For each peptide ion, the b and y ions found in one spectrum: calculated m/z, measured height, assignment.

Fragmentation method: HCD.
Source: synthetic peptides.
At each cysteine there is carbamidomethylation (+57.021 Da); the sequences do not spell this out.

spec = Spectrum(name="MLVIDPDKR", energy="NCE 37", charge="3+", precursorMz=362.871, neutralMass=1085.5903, peakList={175.12: (1000, "y1"), 245.13: (50, "b2"), 258.15: (83, "y4²⁺"), 303.21: (494, "y2"), 315.66: (11, "y5²⁺"), 344.20: (10, "b3"), 418.24: (62, "y3"), 515.29: (247, "y4"), 630.32: (36, "y5"), 743.40: (24, "y6")})

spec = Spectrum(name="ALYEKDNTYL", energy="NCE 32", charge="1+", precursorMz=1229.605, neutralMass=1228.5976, peakList={185.13: (300, "b2"), 348.19: (647, "b3"), 477.23: (348, "b4"), 720.36: (1000, "b6"), 753.38: (593, "y6"), 834.40: (429, "b7"), 882.42: (252, "y7"), 935.45: (375, "b8"), 1045.48: (211, "y8"), 1098.51: (235, "b9")})

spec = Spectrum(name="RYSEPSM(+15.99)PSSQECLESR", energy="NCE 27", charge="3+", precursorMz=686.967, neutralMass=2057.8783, peakList={175.12: (41, "y1"), 262.15: (152, "y2"), 317.15: (61, "b5²⁺"), 332.66: (23, "y5²⁺"), 360.67: (33, "b6²⁺"), 391.19: (120, "y3"), 407.20: (41, "b3"), 434.19: (96, "b7²⁺"), 504.28: (82, "y4"), 504.72: (27, "y8²⁺"), 526.23: (67, "b9²⁺"), 536.25: (520, "b4"), 569.75: (20, "b10²⁺"), 596.77: (923, "y10²⁺"), 633.30: (39, "b5"), 633.77: (31, "b11²⁺"), 664.31: (236, "y5"), 670.28: (112, "y11²⁺"), 698.30: (48, "b12²⁺"), 720.33: (281, "b6"), 762.33: (73, "y13²⁺"), 793.35: (316, "y6"), 867.37: (1000, "b7"), 921.41: (256, "y7"), 1008.44: (422, "y8"), 1051.45: (72, "b9"), 1095.47: (111, "y9"), 1138.48: (48, "b10"), 1192.53: (826, "y10")})

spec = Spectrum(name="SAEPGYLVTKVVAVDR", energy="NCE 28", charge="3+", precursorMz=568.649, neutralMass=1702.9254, peakList={159.08: (287, "b2"), 175.12: (27, "y1"), 230.63: (3, "y4²⁺"), 280.16: (9, "y5²⁺"), 288.12: (117, "b3"), 290.15: (10, "y2"), 329.70: (3, "y6²⁺"), 385.17: (2, "b4"), 389.21: (19, "y3"), 393.75: (10, "y7²⁺"), 442.19: (2, "b5"), 444.27: (21, "y8²⁺"), 460.25: (79, "y4"), 493.80: (36, "y9²⁺"), 550.35: (59, "y10²⁺"), 559.32: (67, "y5"), 573.31: (2, "b11²⁺"), 605.26: (2, "b6"), 622.85: (1, "b12²⁺"), 631.88: (24, "y11²⁺"), 658.39: (40, "y6"), 660.39: (76, "y12²⁺"), 708.91: (1000, "y13²⁺"), 718.34: (2, "b7"), 773.44: (96, "y14²⁺"), 786.48: (16, "y7"), 808.95: (8, "y15²⁺"), 817.41: (2, "b8"), 887.53: (41, "y8"), 986.60: (23, "y9"), 1099.68: (9, "y10"), 1145.62: (2, "b11"), 1262.75: (1, "y11"), 1319.77: (1, "y12")})

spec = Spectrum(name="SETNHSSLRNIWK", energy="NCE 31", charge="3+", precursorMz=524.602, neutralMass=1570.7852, peakList={147.11: (609, "y1"), 217.08: (426, "b2"), 318.13: (56, "b3"), 333.19: (103, "y2"), 415.26: (25, "y6²⁺"), 502.29: (199, "y8²⁺"), 563.77: (224, "b10²⁺"), 569.23: (24, "b5"), 570.82: (340, "y9²⁺"), 620.31: (253, "b11²⁺"), 627.84: (256, "y10²⁺"), 678.36: (1000, "y11²⁺"), 713.35: (172, "b12²⁺"), 742.88: (71, "y12²⁺"), 1003.57: (78, "y8")})

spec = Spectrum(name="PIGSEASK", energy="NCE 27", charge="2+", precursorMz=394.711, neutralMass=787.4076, peakList={147.11: (81, "y1"), 211.14: (142, "b2"), 234.14: (95, "y2"), 268.17: (19, "b3"), 305.18: (77, "y3"), 355.20: (6, "b4"), 434.22: (22, "y4"), 484.24: (18, "b5"), 521.26: (37, "y5"), 555.28: (17, "b6"), 578.28: (1000, "y6"), 642.31: (12, "b7"), 691.36: (470, "y7")})

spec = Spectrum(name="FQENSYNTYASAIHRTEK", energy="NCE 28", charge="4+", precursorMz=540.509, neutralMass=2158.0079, peakList={147.11: (73, "y1"), 276.13: (261, "b2"), 392.23: (35, "y6²⁺"), 392.54: (20, "y10³⁺"), 405.18: (93, "b3"), 427.75: (87, "y7²⁺"), 471.26: (336, "y8²⁺"), 506.78: (1000, "y9²⁺"), 519.22: (112, "b4"), 533.30: (31, "y4"), 588.31: (819, "y10²⁺"), 606.25: (363, "b5"), 638.84: (699, "y11²⁺"), 670.36: (169, "y5"), 695.86: (940, "y12²⁺"), 783.45: (93, "y6"), 854.48: (33, "y7"), 883.36: (39, "b7"), 941.52: (117, "y8"), 1012.55: (38, "y9")})

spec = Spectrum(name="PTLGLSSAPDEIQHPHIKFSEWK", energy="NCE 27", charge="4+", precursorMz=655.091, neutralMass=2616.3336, peakList={147.11: (56, "y1"), 199.11: (90, "b2"), 312.19: (17, "b3"), 333.19: (135, "y2"), 369.21: (58, "b4"), 482.30: (79, "b5"), 560.29: (62, "y13³⁺"), 560.95: (26, "b16³⁺"), 569.33: (44, "b6"), 586.32: (103, "y9²⁺"), 598.64: (24, "y14³⁺"), 598.64: (24, "b17³⁺"), 630.99: (1000, "y15³⁺"), 654.67: (176, "y16³⁺"), 654.85: (882, "y10²⁺"), 696.34: (41, "y5"), 712.69: (36, "y18³⁺"), 718.88: (64, "y11²⁺"), 719.38: (92, "b20³⁺"), 723.86: (25, "b14²⁺"), 727.40: (86, "b8"), 750.38: (31, "y19³⁺"), 762.39: (53, "b21³⁺"), 769.39: (44, "y20³⁺"), 775.42: (98, "y12²⁺"), 807.09: (34, "y21³⁺"), 824.42: (52, "b22³⁺"), 824.43: (52, "y6"), 839.94: (122, "y13²⁺"), 840.77: (26, "y22³⁺"), 840.92: (42, "b16²⁺"), 897.45: (161, "y14²⁺"), 897.46: (161, "b17²⁺"), 945.98: (493, "y15²⁺"), 981.50: (34, "y16²⁺"), 1025.01: (45, "y17²⁺"), 1068.52: (84, "b11"), 1068.53: (84, "y18²⁺"), 1171.63: (44, "y9")})

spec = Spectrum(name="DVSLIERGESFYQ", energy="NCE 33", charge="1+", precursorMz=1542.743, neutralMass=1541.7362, peakList={147.08: (96, "y1"), 215.10: (102, "b2"), 302.13: (456, "b3"), 310.14: (221, "y2"), 415.22: (597, "b4"), 457.21: (36, "y3"), 528.30: (375, "b5"), 544.24: (65, "y4"), 657.35: (136, "b6"), 730.30: (110, "y6"), 813.45: (745, "b7"), 870.47: (83, "b8"), 886.41: (948, "y7"), 999.51: (575, "b9"), 1015.45: (132, "y8"), 1086.54: (90, "b10"), 1128.53: (72, "y9"), 1233.61: (99, "b11"), 1241.62: (90, "y10"), 1328.65: (56, "y11"), 1396.67: (250, "b12"), 1427.72: (1000, "y12")})

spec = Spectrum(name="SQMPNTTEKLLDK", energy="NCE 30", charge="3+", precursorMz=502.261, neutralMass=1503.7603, peakList={147.11: (122, "y1"), 216.10: (658, "b2"), 262.14: (105, "y2"), 308.71: (5, "y5²⁺"), 347.14: (38, "b3"), 373.23: (6, "y6²⁺"), 375.22: (48, "y3"), 423.75: (8, "y7²⁺"), 444.19: (8, "b4"), 474.27: (25, "y8²⁺"), 488.31: (51, "y4"), 531.30: (86, "y9²⁺"), 579.82: (1000, "y10²⁺"), 616.40: (49, "y5"), 645.34: (565, "y11²⁺"), 679.83: (5, "b12²⁺"), 745.45: (55, "y6"), 846.49: (73, "y7"), 947.54: (89, "y8"), 1061.58: (83, "y9"), 1158.64: (43, "y10")})

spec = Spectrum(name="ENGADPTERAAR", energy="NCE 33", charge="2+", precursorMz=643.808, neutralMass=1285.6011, peakList={175.12: (57, "y1"), 244.09: (14, "b2"), 301.11: (8, "b3"), 317.19: (14, "y3"), 400.72: (1000, "y7²⁺"), 458.24: (13, "y8²⁺"), 473.29: (11, "y4"), 487.18: (9, "b5"), 579.29: (75, "y11²⁺"), 800.44: (42, "y7"), 1112.50: (15, "b11")})

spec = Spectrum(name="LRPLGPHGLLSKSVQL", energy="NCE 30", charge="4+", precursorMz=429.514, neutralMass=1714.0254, peakList={132.10: (726, "y1"), 260.16: (33, "y2"), 270.19: (129, "b2"), 317.71: (40, "b6²⁺"), 386.23: (299, "b7²⁺"), 414.75: (904, "b8²⁺"), 423.93: (51, "b12³⁺"), 452.94: (175, "b13³⁺"), 471.29: (1000, "b9²⁺"), 485.96: (295, "b14³⁺"), 527.83: (598, "b10²⁺"), 528.65: (54, "b15³⁺"), 537.35: (205, "b5"), 571.35: (414, "b11²⁺"), 574.36: (24, "y5"), 635.39: (208, "b12²⁺"), 661.39: (60, "y6"), 678.91: (162, "b13²⁺"), 771.46: (58, "b7"), 828.48: (39, "b8"), 941.57: (39, "b9"), 1054.65: (42, "b10"), 1141.68: (37, "b11")})